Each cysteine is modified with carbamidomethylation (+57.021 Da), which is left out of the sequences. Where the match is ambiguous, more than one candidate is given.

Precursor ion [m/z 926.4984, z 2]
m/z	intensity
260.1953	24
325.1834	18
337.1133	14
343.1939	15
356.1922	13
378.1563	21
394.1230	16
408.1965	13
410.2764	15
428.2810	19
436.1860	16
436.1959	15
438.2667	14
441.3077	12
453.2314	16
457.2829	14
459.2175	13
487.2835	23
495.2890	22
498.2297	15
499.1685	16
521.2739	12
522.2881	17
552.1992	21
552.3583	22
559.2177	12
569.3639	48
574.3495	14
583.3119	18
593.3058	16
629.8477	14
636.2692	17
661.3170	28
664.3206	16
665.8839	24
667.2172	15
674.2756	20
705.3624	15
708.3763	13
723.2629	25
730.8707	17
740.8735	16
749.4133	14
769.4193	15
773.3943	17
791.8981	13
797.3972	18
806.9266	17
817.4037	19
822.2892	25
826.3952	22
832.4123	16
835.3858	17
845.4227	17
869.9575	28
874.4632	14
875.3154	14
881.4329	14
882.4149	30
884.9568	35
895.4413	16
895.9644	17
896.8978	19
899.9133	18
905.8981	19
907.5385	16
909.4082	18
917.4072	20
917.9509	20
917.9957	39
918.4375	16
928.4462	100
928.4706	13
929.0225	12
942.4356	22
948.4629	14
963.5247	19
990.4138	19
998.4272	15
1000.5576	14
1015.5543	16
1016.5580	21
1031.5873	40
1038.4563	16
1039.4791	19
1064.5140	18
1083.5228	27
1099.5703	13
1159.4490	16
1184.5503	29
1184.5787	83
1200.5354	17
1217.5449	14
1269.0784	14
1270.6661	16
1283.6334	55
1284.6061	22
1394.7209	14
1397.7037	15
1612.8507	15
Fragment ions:
ion	m/z
b3-H2O	325.1834
b3	343.1939
internal-NQL	356.1922
b4-H2O	438.2667
y4-NH3	459.2175
b5	569.3639
y7	832.4123
y15^2	869.9575
precursor-NH3^2	917.9957
y8-H2O	928.4462
y9	1083.5228
y10	1184.5787
y11	1283.6334
Likeliest peptide: LQTLIVTHNQLDSVDR
Match confidence: 90%
Modifications: none
Mass error: -1.5 ppm
Bonds covered: 6 of 15
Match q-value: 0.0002
Organism: Mus musculus

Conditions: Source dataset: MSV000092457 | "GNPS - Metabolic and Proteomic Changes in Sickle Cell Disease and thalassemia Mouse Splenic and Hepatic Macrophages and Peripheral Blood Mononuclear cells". organism=Mus musculus. The sample: material: spleen macrophages; health: beta-thalassemia; genotype: Hbbth3/+ (heterozygous beta1/beta2 globin deletion). Digestion protease: trypsin. Spectra were acquired on timsTOF Pro 2.